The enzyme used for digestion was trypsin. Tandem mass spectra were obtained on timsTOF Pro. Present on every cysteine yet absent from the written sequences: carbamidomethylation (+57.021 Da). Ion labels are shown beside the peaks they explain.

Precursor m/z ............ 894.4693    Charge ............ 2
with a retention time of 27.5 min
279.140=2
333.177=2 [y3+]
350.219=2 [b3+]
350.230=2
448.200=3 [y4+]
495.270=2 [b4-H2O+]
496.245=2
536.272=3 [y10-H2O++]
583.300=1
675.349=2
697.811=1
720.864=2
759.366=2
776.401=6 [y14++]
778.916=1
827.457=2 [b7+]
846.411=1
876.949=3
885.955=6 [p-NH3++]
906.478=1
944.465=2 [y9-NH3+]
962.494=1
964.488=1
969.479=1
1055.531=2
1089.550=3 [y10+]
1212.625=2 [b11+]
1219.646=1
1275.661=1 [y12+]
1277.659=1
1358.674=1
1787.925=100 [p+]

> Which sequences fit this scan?
VHLYSVQGNTLKDEGK
Conf.: confident, 99%
Lower-ranked matches: -

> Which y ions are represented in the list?
y3, y4, y10, y12 and y14.

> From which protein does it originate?
WD repeat domain 1 (A0A8K9XJT8, Oncorhynchus mykiss), residues 474 to 489 (shared; other genes: 6).

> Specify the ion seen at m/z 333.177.
That peak, m/z 333.177, is y3+: the last 3 residues (EGK), charge 1+.